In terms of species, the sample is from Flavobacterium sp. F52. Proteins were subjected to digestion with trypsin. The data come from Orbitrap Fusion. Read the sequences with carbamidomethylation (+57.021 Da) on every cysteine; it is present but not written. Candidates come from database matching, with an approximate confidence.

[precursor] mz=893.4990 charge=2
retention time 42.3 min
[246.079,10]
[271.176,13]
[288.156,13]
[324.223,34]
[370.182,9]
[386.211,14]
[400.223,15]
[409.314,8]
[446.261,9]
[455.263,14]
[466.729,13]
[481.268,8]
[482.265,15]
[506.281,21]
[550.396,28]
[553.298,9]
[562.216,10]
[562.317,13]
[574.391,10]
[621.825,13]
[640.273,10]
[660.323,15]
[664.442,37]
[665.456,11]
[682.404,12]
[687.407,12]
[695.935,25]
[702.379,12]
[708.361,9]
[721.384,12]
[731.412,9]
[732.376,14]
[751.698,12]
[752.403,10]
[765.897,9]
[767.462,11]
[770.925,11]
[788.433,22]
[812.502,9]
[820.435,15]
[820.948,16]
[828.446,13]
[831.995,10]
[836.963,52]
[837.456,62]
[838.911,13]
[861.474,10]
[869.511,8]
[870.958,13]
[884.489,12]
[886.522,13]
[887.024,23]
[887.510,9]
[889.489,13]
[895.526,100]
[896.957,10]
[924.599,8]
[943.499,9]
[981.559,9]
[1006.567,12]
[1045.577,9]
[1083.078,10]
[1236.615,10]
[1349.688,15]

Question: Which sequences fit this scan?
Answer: IPLLINFIDEDEKVK
Chance of being right: 99%

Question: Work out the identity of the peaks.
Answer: y10 1236.615, y11 1349.688, y13(2+) 788.433, y14(2+) 836.963, b3 324.223, b5 550.396, b6 664.442, b8 924.599, b13(2+) 770.925, b14(2+) 820.435, y14-NH3(2+) 828.446, precursor-H2O(2+) 884.489